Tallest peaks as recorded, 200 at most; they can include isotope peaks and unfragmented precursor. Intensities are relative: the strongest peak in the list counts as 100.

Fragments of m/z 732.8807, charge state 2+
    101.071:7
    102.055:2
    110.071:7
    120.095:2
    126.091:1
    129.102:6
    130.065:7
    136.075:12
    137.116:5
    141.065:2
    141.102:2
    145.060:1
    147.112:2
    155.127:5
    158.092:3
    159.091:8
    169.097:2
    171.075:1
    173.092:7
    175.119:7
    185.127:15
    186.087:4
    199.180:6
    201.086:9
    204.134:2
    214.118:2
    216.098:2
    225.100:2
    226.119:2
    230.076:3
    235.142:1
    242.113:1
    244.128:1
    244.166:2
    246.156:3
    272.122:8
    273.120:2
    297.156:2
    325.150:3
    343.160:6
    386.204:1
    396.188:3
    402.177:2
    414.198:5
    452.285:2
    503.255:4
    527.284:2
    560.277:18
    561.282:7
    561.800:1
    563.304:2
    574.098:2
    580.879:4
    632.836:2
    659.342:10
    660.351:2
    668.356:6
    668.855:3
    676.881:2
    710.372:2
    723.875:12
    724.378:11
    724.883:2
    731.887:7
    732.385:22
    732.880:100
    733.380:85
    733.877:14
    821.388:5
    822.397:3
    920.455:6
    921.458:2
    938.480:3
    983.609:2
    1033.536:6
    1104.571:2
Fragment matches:
mz,ion
102.055,a(1)
173.092,a(2)
185.127,y(1)
201.086,b(2)
214.118,int. AAA
244.128,a(3)
272.122,b(3)
325.150,b(4)-H2O
343.160,b(4)
386.204,a(5)
396.188,b(5)-H2O
414.198,b(5)
452.285,y(3)
527.284,b(6)
561.800,y(9)++
632.836,y(11)++
659.342,y(12)-H2O++
668.356,y(12)++
668.855,y(12)++ 13C
710.372,y(5)
723.875,p-H2O++
724.378,p-H2O++ 13C
724.883,p-H2O++ 13C2
732.880,p++
733.380,p++ 13C
733.877,p++ 13C2
821.388,y(6)-H2O
822.397,y(6)-H2O 13C
920.455,y(7)-H2O
921.458,y(7)-H2O 13C
938.480,y(7)
1033.536,y(8)-H2O
1104.571,y(9)-H2O
First choice: EAAAALVEEETR[Label:13C(6)15N(4)]R[Label:13C(6)15N(4)] (high)
Formula: C47[13C]12H101N11[15N]8O23
Calculated mass: 1463.7483 Da
Intensity explained: 64%
Backbone bonds with an ion: 9 of 12
Protein match: Pre-mRNA-splicing factor SPF27 (BCAS2, O75934)
Protein positions: 30-42
Taxon: Homo sapiens
Precursor neutral mass: 1463.747 Da
Residues whose order the peaks leave open: V7-E8, T11-R12

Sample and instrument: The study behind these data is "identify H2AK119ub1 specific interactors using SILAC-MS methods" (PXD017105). Source species: Homo sapiens. Proteins were subjected to digestion with trypsin. Run on Q Exactive, fragmented with HCD.